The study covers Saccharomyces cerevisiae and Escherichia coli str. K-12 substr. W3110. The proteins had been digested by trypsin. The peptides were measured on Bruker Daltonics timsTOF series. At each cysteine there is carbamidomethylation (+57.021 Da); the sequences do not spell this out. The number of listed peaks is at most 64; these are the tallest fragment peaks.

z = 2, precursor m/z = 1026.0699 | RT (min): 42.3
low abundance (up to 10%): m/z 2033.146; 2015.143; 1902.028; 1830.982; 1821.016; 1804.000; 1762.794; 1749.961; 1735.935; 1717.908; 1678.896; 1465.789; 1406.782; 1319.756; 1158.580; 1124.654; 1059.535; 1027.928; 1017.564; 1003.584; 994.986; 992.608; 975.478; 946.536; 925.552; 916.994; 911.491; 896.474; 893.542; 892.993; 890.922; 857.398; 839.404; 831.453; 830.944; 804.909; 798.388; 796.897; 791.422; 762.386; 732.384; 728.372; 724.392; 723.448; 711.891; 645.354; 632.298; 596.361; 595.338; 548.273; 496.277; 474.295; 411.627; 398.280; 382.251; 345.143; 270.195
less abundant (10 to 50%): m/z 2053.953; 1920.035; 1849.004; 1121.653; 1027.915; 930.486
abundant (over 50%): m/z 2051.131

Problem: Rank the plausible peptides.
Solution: GVLKPGVELVEPTSGNTGIAL
Confidence: confident

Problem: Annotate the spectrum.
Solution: 398.28 b4+, 474.30 y5+, 496.28 int PGVEL, 645.35 y7+, 732.38 y8+, 830.94 b17-H2O++, 831.45 b17-H2O++ M+1, 893.54 b9+, 930.49 y10+, 992.61 b10+, 1017.56 parent-NH3++, 1059.54 y11+, 1121.65 b11+, 1158.58 y12+, 1319.76 b13+, 1406.78 b14+, 1678.90 b17+, 1717.91 b18-H2O+, 1735.94 b18+, 1821.02 a19+, 1830.98 b19-H2O+, 1849.00 b19+, 1902.03 b20-H2O+, 1920.04 b20+, 2051.13 parent+